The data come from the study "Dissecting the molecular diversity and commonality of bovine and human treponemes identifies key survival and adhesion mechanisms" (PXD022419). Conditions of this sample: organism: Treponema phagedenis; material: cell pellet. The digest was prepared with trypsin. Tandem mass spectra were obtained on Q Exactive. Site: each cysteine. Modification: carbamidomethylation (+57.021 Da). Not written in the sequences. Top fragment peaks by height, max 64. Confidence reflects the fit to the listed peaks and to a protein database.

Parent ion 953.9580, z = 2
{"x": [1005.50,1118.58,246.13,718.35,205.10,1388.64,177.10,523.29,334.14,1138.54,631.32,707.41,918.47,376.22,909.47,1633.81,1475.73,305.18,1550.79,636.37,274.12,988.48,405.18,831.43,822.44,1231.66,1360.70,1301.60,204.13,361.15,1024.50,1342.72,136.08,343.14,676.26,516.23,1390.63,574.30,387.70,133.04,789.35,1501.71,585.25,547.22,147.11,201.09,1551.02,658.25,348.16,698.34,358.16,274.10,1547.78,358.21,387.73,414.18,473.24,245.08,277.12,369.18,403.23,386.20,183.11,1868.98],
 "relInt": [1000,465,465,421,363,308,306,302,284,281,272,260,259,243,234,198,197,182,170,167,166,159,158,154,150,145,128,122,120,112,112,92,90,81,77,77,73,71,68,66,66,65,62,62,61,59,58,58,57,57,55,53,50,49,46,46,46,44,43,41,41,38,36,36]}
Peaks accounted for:
mz,ion
147.11,y1 +K
403.23,y3 +QQ
574.30,y5 +GN
631.32,y6 +G
718.35,y7 +S
831.43,y8 +L
918.47,y9 +S
1005.50,y10 +S
1118.58,y11 +I
1231.66,y12 +L
1360.70,y13 +E
1475.73,y14 +D
1633.81,y16 +SA
274.12,b2 +CI
361.15,b3 +S
547.22,b5 +AD
676.26,b6 +E
789.35,b7 +L
386.20,y3-NH3
988.48,y10-NH3
343.14,b3-H2O
414.18,b4-H2O
658.25,b6-H2O
133.04,a1
246.13,a2
245.08,int. DE
274.10,int. SAD
358.16,int. DEL
Peptide call: CISADELISSLSGGNQQK
ID confidence: 90%
Precursor error: -4.6 ppm | Matched intensity: 50% | Cleavages seen: 14 of 17 | From protein: Ribose/galactose/methyl galactoside import ATP-binding protein (mglA, A0A0B7GQP1) | Protein positions: 388-405